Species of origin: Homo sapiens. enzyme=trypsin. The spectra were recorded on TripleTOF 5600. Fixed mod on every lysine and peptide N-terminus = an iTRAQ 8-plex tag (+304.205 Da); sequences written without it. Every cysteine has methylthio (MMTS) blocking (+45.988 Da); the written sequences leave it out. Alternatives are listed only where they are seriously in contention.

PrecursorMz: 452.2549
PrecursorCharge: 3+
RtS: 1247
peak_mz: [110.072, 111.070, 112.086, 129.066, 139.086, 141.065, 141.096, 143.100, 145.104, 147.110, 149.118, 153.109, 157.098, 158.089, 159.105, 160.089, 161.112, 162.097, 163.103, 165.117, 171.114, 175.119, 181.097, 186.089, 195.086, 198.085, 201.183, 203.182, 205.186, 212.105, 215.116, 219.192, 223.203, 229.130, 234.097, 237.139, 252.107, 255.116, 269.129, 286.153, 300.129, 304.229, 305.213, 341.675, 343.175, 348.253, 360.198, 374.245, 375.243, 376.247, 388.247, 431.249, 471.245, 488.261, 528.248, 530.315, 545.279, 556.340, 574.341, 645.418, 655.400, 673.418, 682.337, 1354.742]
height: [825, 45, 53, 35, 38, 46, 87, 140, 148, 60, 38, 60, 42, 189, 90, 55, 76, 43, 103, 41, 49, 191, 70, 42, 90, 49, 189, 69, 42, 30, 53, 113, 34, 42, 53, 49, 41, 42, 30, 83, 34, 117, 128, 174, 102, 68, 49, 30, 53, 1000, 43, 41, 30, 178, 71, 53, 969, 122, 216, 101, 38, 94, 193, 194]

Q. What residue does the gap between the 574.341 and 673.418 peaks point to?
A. Taking the difference yields 99.077, in agreement with valine (V), residue mass 99.068.

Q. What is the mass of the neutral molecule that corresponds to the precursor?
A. Neutral mass: 1353.743 Da; formula: (m/z − 1.00728) × 3.

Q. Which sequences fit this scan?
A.
  APTVHGGAGGAR, secure, 99%

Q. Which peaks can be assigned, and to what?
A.
b1+: 376.247
y7+: 545.279
immonium H: 110.072
b3+: 574.341
p+: 1354.742
y8+: 682.337
y1+: 175.119
y1-NH3+: 158.089
y6+: 488.261
y8++: 341.675
cleaved tag: 305.213
b3-H2O+: 556.340
y4-NH3+: 343.175
b4+: 673.418
int(HG): 195.086
y3-NH3+: 286.153
y7-NH3+: 528.248
a1+: 348.253
immonium R-NH3: 112.086
y4+: 360.198
y2-NH3+: 229.130
int(GGA): 186.089
int(HGG): 252.107
b4-H2O+: 655.400
int(GA): 129.066

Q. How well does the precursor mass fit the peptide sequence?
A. Referenced to the computed m/z of 452.2546, the error is +0.6 ppm.

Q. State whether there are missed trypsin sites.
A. It has none.